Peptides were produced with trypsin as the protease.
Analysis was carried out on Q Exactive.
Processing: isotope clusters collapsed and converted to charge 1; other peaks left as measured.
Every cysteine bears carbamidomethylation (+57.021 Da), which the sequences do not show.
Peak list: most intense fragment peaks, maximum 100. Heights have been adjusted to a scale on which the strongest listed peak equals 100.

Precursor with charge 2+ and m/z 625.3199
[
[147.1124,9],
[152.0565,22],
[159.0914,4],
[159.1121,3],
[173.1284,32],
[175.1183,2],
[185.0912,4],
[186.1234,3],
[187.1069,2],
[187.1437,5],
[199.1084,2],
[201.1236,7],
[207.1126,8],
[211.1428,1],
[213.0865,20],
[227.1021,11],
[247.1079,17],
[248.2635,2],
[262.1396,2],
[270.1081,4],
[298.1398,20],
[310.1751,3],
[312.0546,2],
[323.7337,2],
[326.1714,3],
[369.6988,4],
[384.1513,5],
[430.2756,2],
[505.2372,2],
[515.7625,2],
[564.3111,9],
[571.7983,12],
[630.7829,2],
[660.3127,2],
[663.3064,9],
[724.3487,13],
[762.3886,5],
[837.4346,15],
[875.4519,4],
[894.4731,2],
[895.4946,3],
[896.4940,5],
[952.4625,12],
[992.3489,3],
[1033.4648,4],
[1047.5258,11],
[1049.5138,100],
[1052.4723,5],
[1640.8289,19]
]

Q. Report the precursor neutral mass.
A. Multiplying (m/z − 1.00728) by 2 gives a neutral mass of 1248.625 Da.

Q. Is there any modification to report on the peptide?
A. No, none to report.

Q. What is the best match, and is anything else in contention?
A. SIPDIGVEEYK
Conf.: 99%

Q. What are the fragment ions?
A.
1049.5138: y9
173.1284: a2
213.0865: int PD
837.4346: y7
724.3487: y6
952.4625: y8
147.1124: y1
201.1236: b2
185.0912: int PD-CO
310.1751: y2
326.1714: int IPD
211.1428: int IP

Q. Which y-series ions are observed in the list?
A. y1, y2, y6, y7, y8 and y9.

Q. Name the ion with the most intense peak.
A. The ion y9 accounts for m/z 1049.5138: the last 9 residues (PDIGVEEYK), charge 1+.

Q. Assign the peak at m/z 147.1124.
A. The m/z 147.1124 peak is y1, meaning the last residue (K), charge 1+.